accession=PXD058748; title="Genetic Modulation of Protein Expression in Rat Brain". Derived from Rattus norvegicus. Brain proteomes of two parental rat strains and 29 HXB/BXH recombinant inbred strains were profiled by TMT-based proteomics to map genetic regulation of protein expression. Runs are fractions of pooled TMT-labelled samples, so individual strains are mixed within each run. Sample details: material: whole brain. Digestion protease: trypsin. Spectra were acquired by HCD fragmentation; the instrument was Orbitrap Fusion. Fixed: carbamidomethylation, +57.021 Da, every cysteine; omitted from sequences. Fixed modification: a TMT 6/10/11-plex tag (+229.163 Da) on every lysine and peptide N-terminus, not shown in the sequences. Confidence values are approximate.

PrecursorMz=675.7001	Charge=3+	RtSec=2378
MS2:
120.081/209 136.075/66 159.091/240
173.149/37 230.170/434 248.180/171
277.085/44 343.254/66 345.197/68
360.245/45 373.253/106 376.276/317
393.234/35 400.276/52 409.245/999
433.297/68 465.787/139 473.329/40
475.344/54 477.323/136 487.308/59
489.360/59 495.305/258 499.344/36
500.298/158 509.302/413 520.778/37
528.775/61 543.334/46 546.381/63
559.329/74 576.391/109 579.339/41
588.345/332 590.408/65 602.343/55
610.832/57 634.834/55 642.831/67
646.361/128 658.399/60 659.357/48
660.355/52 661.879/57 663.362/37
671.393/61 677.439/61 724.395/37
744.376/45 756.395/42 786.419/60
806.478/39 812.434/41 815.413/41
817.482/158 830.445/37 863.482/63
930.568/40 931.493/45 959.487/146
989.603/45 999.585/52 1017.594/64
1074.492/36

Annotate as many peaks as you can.
intact tag 230.170
y1 376.276
b7 959.487
y2 477.323
b4 646.361
b3 559.329
b1 343.254
y3 590.408
y4 677.439
a7 931.493
b6-H2O 812.434
y5 806.478
b6 830.445

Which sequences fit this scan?
ISESPSEIM[Oxidation]ESLTK
Posterior probability: 0.99
Competing matches: none